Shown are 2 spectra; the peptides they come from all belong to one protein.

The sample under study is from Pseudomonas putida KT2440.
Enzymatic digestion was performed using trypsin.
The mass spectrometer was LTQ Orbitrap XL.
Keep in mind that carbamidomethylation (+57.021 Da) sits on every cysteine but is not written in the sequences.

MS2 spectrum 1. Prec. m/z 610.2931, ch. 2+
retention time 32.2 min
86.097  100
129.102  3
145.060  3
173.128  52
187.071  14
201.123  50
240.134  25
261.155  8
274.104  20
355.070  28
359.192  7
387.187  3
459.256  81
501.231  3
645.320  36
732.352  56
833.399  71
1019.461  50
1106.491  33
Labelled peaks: 261.155 = y3+ +GGK, 459.256 = y5+ +PT, 645.320 = y7+ +GE, 732.352 = y8+ +S, 833.399 = y9+ +T, 1019.461 = y11+ +GE, 1106.491 = y12+ +S, 201.123 = b2+ +LS, 387.187 = b4+ +GE, 129.102 = y1-H2O+, 501.231 = y11-H2O++, 240.134 = b3-H2O+, 173.128 = a2+, 359.192 = a4+, 145.060 = SG internal, 187.071 = GE internal, 274.104 = SGE internal, 86.097 = imm L/I
Best hit: LSGETSGEPTGGK
P(correct): 0.99
Next best: nothing close

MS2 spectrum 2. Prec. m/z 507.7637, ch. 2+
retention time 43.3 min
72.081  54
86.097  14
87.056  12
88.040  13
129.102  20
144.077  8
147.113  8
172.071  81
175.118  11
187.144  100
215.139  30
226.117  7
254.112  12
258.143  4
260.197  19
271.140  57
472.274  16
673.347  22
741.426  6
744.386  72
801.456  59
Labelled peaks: 147.113 = y1+ +K, 260.197 = y2+ +L, 472.274 = y4+ +PD, 673.347 = y6+ +SN, 744.386 = y7+ +A, 172.071 = b2+ +NG, 271.140 = b3+ +V, 129.102 = y1-H2O+, 254.112 = b3-NH3+, 87.056 = a1+, 144.077 = a2+, 258.143 = VAS internal, 72.081 = imm V, 86.097 = imm L/I, 88.040 = imm D
Best hit: NGVASNPDLK
P(correct): 0.99
Next best: nothing close

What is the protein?
AsmA domain-containing protein (PP_0287, Q88R47).

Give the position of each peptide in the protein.
LSGETSGEPTGGK (249-261), NGVASNPDLK (623-632).

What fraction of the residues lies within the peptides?
Of the 748 residues in the protein, the peptides cover 23, or 3%.